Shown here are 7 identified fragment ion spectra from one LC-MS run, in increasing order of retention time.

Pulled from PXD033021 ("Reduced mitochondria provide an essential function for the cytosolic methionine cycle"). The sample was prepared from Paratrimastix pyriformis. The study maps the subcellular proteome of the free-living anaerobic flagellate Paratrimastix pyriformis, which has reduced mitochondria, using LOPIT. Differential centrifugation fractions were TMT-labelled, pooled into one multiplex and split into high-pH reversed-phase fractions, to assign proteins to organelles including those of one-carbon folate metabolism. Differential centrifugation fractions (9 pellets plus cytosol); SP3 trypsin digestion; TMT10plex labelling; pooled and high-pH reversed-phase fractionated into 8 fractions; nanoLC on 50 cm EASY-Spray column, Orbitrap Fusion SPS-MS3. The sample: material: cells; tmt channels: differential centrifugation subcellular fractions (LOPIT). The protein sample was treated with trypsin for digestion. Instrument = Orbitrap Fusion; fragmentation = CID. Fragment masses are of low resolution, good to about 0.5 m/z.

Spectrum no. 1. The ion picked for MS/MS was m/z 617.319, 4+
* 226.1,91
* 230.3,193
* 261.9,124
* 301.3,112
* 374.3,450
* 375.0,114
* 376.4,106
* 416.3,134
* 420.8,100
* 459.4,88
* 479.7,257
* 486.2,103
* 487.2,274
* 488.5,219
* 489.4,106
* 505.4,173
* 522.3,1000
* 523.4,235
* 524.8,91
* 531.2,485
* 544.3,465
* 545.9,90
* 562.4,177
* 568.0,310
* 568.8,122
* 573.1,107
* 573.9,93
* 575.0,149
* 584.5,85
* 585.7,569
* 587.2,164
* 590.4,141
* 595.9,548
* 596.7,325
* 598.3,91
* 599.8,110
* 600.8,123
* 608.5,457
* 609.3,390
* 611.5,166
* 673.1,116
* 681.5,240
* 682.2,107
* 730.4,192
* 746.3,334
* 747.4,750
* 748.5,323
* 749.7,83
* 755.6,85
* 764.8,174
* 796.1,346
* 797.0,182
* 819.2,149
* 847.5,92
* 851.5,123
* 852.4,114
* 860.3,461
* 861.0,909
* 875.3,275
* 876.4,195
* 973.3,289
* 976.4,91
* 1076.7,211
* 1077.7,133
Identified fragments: 522.3 [y4]; 261.9 [y4^2]; 747.4 [y6]; 374.3 [y6^2]; 876.4 [y7]; 681.5 [y9^2]; 531.2 [y11^3]; 861.0 [y12^2]; 746.3 [b4]; 875.3 [b5]; 976.4 [b6]; 796.1 [b9^2]; 860.3 [b10^2]; 730.4 [y6-17]; 851.5 [b10-18^2]; 608.5 [b8-18^2 or y8-18^2]; 523.4 [y4 isotope]; 748.5 [y6 isotope]
Putative peptide: [TMT6plex]-Q[Deamidated]EEEETEQK[TMT6plex]EPQPLHR
Reliability: 85%
Runners-up: something unlisted, probability 15%
Chemical formula: C99[13C]8H170N26[15N]2O38 | Organism: Paratrimastix pyriformis

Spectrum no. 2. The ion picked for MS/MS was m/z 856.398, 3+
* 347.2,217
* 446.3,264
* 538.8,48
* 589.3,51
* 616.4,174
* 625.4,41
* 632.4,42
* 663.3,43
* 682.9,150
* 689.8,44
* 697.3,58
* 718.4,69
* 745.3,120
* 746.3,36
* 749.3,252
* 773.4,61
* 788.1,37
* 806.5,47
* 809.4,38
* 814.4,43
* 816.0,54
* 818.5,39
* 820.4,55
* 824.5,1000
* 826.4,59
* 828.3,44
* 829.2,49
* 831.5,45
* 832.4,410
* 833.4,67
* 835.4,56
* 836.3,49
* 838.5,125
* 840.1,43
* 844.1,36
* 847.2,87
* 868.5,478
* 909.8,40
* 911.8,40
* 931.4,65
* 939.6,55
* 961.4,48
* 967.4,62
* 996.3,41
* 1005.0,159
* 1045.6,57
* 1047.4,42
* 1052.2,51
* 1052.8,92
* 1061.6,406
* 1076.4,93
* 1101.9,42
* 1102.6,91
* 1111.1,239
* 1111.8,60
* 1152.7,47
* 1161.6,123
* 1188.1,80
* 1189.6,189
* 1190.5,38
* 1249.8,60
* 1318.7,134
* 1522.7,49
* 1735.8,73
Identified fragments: 347.2 [y3]; 446.3 [y4]; 616.4 [y6]; 745.3 [y7]; 832.4 [y8]; 931.4 [y9]; 1045.6 [y10]; 1249.8 [y12]; 625.4 [y12^2]; 689.8 [y13^2]; 909.8 [y17^2]; 589.3 [b3]; 749.3 [b4]; 961.4 [b6]; 1076.4 [b7]; 1189.6 [b8]; 1318.7 [b9]; 1522.7 [b11]; 1735.8 [b13]; 868.5 [b13^2]; 911.8 [b14^2]; 1005.0 [b16^2]; 1061.6 [b17^2]; 1111.1 [b18^2]; 1161.6 [b19^2]; 814.4 [y8-18]; 967.4 [b15-18^2]; 1101.9 [b18-18^2]; 1152.7 [b19-18^2]; 1188.1 [b20-18^2]; 833.4 [y8 isotope]; 1190.5 [b8 isotope]
Putative peptide: [TMT6plex]-EETC[Carbamidomethyl]PDDIEGM[Oxidation]NVSQ[Deamidated]GIVTAR
Reliability: 99%
Chemical formula: C101[13C]4H172N27[15N]O42S2

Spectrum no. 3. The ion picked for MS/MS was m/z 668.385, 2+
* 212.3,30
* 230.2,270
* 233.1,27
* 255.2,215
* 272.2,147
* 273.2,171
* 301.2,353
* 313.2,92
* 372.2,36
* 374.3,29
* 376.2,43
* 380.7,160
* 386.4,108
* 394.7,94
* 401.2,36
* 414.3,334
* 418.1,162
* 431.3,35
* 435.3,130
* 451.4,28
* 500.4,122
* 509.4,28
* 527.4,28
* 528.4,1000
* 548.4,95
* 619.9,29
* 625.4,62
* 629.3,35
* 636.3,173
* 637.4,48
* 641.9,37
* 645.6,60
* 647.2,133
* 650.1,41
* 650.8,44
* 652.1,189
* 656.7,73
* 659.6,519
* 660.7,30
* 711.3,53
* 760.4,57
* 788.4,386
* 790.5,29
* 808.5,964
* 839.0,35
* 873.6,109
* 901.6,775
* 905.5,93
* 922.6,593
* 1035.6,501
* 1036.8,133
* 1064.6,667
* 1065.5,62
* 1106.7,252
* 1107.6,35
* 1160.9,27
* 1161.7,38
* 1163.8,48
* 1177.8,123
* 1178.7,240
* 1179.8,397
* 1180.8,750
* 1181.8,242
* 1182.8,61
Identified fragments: 272.2 [y2]; 435.3 [y3]; 548.4 [y4]; 711.3 [y5]; 808.5 [y6]; 922.6 [y7]; 1035.6 [y8]; 301.2 [b1]; 414.3 [b2]; 528.4 [b3]; 625.4 [b4]; 788.4 [b5]; 901.6 [b6]; 1064.6 [b7]; 1161.7 [b8]; 255.2 [y2-17]; 790.5 [y6-18]; 905.5 [y7-17]; 273.2 [a1]; 386.4 [a2]; 500.4 [a3]; 760.4 [a5]; 659.6 [prec-18^2]; 1036.8 [y8 isotope]; 1065.5 [b7 isotope]
Putative peptide: [TMT6plex]-ALNPYLYPR
Reliability: 99%
Chemical formula: C61[13C]4H99N14[15N]O15 | Organism: Paratrimastix pyriformis

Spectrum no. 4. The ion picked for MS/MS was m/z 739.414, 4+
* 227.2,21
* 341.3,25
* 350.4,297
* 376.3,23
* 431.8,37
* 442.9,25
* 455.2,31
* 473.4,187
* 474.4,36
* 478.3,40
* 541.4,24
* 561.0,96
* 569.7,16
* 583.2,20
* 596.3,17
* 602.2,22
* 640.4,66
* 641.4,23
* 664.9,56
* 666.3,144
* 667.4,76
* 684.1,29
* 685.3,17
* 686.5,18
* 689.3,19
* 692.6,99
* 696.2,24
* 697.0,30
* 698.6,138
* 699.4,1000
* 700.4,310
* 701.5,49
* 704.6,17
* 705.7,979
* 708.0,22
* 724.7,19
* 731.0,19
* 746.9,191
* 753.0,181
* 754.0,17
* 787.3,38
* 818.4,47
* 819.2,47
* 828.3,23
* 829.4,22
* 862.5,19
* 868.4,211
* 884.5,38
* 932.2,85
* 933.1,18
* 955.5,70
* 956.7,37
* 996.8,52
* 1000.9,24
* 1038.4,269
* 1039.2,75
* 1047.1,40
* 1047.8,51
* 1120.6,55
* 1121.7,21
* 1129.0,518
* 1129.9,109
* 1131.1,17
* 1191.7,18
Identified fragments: 376.3 [y1]; 473.4 [y2]; 699.4 [y4]; 350.4 [y4^2]; 431.8 [y5^2]; 1000.9 [y13^2]; 541.4 [b3]; 640.4 [b4]; 884.5 [b6]; 955.5 [b7]; 705.7 [b9^2]; 818.4 [b11^2]; 868.4 [b12^2]; 932.2 [b13^2]; 996.8 [b14^2]; 1047.1 [b15^2]; 1129.0 [b16^2]; 455.2 [y2-18]; 474.4 [y2 isotope]; 641.4 [b4 isotope]; 700.4 [y4 isotope]
Putative peptide: [TMT6plex]-TPLVQ[Deamidated]DAPK[TMT6plex]PEVQETYPEPK[TMT6plex]
Reliability: 95%
Chemical formula: C126[13C]12H219N26[15N]3O41 | Organism: Paratrimastix pyriformis

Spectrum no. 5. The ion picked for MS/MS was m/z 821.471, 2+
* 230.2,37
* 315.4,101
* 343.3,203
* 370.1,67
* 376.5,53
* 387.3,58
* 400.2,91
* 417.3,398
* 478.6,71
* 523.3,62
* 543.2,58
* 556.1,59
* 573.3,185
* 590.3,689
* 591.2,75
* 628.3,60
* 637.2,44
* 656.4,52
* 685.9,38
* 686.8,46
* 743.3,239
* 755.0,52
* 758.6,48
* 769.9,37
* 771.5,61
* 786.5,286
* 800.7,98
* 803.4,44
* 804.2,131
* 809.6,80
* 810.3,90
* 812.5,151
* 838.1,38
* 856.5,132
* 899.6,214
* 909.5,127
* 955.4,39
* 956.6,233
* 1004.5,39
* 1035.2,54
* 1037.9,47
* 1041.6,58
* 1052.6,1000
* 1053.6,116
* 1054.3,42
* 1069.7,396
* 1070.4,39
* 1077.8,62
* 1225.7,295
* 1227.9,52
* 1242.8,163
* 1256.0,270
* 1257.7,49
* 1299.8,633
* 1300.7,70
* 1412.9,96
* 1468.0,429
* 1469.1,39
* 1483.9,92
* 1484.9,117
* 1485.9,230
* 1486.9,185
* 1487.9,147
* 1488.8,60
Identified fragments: 387.3 [y3]; 573.3 [y4]; 743.3 [y6]; 856.5 [y7]; 955.4 [y8]; 1052.6 [y9]; 1242.8 [y10]; 1299.8 [y11]; 343.3 [b1]; 400.2 [b2]; 590.3 [b3]; 786.5 [b5]; 899.6 [b6]; 956.6 [b7]; 1069.7 [b8]; 1468.0 [b11]; 370.1 [y3-17]; 1225.7 [y10-17]; 315.4 [a1]; 758.6 [a5]; 1227.9 [a9]; 812.5 [prec-18^2]; 591.2 [b3 isotope]; 1053.6 [y9 isotope]; 1300.7 [y11 isotope]; 1469.1 [b11 isotope]
Putative peptide: [TMT6plex]-IGW[Trp->Kynurenin]PVLGIWPDR
Reliability: 90%
Chemical formula: C76[13C]4H121N18[15N]O18 | Organism: Paratrimastix pyriformis

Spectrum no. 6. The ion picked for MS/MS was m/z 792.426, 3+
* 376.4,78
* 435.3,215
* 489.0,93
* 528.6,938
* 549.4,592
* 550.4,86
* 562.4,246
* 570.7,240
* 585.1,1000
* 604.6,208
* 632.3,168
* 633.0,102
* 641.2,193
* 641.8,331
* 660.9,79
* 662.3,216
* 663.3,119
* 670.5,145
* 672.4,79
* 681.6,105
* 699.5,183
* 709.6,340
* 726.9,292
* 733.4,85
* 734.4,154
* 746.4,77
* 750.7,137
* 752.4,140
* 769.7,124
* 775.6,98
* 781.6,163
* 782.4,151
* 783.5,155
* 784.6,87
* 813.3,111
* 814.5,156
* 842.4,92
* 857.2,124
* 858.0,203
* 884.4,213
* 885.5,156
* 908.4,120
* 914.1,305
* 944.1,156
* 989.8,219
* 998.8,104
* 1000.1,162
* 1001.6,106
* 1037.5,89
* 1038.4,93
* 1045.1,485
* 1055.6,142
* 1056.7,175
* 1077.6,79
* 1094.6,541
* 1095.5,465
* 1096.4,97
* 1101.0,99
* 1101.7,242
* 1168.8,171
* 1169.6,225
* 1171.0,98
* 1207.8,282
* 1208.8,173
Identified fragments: 435.3 [y3]; 549.4 [y4]; 662.3 [y5]; 908.4 [y7]; 1037.5 [y8]; 1094.6 [y9]; 1207.8 [y10]; 604.6 [y10^2]; 746.4 [y13^2]; 884.4 [b6]; 998.8 [b7]; 1055.6 [b8]; 1168.8 [b9]; 585.1 [b9^2]; 641.8 [b10^2]; 734.4 [b12^2]; 914.1 [b15^2]; 1077.6 [y9-17]; 672.4 [a4]; 550.4 [y4 isotope]; 663.3 [y5 isotope]; 885.5 [b6 isotope]; 1095.5 [y9 isotope]; 1208.8 [y10 isotope]
Putative peptide: [TMT6plex]-QINDLANGILGEDMINFLR
Reliability: 99%
Chemical formula: C101[13C]4H172N27[15N]O32S | Organism: Paratrimastix pyriformis

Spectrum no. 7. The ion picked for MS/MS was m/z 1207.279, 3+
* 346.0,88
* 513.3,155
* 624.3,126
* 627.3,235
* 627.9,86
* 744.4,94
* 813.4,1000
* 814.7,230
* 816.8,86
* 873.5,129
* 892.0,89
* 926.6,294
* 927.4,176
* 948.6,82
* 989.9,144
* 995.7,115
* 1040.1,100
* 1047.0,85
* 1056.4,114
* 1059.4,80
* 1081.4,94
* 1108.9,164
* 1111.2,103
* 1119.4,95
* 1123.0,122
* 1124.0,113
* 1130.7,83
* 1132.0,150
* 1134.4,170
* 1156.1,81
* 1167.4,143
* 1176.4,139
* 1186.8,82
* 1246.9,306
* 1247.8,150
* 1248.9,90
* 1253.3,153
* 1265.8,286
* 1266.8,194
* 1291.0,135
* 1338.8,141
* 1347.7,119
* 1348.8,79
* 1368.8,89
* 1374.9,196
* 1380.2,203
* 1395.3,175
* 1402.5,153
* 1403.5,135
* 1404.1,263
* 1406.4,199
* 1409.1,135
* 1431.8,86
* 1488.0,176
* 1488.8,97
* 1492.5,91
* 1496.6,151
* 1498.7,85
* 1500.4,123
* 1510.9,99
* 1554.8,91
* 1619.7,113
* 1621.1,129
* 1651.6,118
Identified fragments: 513.3 [y4]; 627.3 [y5]; 813.4 [y6]; 926.6 [y7]; 1265.8 [y10]; 1123.0 [y18^2]; 1186.8 [y19^2]; 873.5 [b7]; 1246.9 [b10]; 1374.9 [b11]; 1488.0 [b12]; 1496.6 [b24^2]; 927.4 [y7 isotope]; 1247.8 [b10 isotope]; 1266.8 [y10 isotope]; 1488.8 [b12 isotope]
Putative peptide: [TMT6plex]-ATEATAVEMLQLYDGTWENPELIWNPQLR with an M+2 precursor
Reliability: 85%
Runners-up: something unlisted, probability 15%
Chemical formula: C160[13C]4H250N39[15N]O50S | Organism: Paratrimastix pyriformis